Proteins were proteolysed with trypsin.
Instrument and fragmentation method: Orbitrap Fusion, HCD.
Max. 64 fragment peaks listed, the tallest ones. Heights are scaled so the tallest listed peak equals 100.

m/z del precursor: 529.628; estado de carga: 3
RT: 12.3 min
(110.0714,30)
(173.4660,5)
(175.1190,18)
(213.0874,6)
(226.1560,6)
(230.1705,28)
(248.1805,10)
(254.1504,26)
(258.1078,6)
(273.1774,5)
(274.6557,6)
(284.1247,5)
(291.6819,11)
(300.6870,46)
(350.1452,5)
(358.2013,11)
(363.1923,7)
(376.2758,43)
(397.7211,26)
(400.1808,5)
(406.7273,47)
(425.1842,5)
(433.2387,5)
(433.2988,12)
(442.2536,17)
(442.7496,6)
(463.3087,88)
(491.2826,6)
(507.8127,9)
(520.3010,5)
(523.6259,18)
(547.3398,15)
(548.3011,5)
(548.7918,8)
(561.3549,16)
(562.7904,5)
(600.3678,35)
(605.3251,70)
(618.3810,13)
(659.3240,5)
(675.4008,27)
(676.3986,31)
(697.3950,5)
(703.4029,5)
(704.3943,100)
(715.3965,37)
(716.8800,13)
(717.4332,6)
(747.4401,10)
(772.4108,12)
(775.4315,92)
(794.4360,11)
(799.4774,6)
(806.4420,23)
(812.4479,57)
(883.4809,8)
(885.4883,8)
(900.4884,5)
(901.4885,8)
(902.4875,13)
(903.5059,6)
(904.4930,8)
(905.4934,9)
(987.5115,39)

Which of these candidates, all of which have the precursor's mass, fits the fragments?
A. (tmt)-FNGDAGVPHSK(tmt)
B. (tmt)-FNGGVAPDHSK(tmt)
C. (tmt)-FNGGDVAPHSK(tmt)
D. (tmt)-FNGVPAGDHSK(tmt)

B. b and y ions matched: 9 for A, 16 for B, 10 for C and 12 for D.

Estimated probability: 99%
Peak assignments:
- imm. H, 110.07
- PD internal, 213.09
- tag ion, 230.17
- APD internal, 284.12
- y3-18^2+, 291.68
- y3^2+, 300.69
- PDH internal, 350.15
- y4^2+, 358.20
- y1, 376.28
- y5-18^2+, 397.72
- y5^2+, 406.73
- y6-18^2+, 433.24
- y2, 463.31
- b2, 491.28
- parent-18^3+, 523.63
- b3, 548.30
- b9^2+, 562.79
- y3, 600.37
- b4, 605.33
- a5, 676.40
- b5, 704.39
- y4, 715.40
- a6, 747.44
- b6, 775.43
- y5-18, 794.44
- y5, 812.45
- y6, 883.48
- b8, 987.51